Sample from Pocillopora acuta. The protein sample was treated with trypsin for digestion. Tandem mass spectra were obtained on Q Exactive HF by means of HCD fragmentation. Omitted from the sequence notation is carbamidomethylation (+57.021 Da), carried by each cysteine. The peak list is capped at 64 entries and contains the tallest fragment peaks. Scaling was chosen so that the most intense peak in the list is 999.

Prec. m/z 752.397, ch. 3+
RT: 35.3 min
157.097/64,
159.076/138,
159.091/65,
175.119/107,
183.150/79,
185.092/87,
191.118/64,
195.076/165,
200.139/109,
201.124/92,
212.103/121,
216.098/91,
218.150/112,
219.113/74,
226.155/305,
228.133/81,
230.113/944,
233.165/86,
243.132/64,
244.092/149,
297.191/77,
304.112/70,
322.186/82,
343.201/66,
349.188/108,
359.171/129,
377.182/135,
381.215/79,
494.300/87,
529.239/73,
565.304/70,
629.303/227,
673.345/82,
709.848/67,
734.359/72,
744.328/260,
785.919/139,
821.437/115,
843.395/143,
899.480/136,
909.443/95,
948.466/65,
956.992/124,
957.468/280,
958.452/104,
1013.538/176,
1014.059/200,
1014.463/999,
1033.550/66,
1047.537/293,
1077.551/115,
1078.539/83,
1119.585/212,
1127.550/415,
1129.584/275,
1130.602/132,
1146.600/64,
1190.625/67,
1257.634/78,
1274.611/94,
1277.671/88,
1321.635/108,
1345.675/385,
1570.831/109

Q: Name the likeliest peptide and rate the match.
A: TQLDGVAPKPEPINWDLYAK
P(correct): 0.99

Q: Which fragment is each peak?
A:
ion	m/z
y2	218.150
y3	381.215
y4	494.300
y7	909.443
y9	1119.585
y11	1345.675
y11(2+)	673.345
y13	1570.831
y13(2+)	785.919
y14(2+)	821.437
y16(2+)	899.480
y17(2+)	956.992
y18(2+)	1013.538
y19(2+)	1077.551
b2	230.113
b3	343.201
y2-H2O	200.139
y2-NH3	201.124
y17-NH3(2+)	948.466
b2-H2O	212.103
internal-GVA	228.133
internal-APK	297.191
internal-INWD	529.239
imm W	159.091

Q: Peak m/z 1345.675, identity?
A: You are looking at y11 at m/z 1345.675, which corresponds to the last 11 residues (PEPINWDLYAK), charge 1+.

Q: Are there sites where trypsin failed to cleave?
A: No site was missed.

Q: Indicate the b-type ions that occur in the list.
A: b2 and b3.